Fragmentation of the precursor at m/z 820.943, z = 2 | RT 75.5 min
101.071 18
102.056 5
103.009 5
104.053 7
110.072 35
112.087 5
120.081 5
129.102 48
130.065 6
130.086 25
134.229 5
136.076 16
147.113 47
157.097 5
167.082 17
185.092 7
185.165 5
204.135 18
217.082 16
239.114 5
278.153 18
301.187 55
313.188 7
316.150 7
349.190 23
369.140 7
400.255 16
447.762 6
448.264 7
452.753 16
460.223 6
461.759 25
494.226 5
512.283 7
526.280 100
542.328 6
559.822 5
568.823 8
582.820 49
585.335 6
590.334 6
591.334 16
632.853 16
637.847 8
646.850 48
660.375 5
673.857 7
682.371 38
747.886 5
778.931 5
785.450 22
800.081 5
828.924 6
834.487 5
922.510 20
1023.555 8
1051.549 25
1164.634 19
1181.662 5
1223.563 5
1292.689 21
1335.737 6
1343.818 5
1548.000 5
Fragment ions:
147.11,y1 +K
278.15,y2 +M
349.19,y3 +A
590.33,y5 +LQ
217.08,b2 +SE
316.15,b3 +V
585.34,b5 +LR
785.45,b7 +VT
922.51,b8 +H
461.76,b8++
1051.55,b9 +E
526.28,b9++
1164.63,b10 +L
582.82,b10++
1292.69,b11 +Q
646.85,b11++
682.37,b12++ +A
747.89,b13++ +M
129.10,y1-H2O
130.09,y1-NH3
460.22,y4-NH3
452.75,b8-H2O++
637.85,b11-H2O++
673.86,b12-NH3++
1023.56,a9
239.11,internal-TH
313.19,internal-LQA
101.07,imm(Q)
102.06,imm(E)
104.05,imm(M)
110.07,imm(H)
112.09,imm(R-NH3)
Candidate sequences:
* SEVLRVTHELQAMK (confidence 0.99)
Modifications: none | Chemical formula: C70H121N21O22S | Explained intensity: 70% | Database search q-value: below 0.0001 | Observed mass: 1639.871 Da

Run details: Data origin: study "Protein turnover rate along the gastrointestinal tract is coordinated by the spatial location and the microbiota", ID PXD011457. Sample species: Mus musculus. Sample conditions: fraction: SAX fraction pH 11. Proteolysis was carried out with trypsin. The spectra were recorded with HCD fragmentation.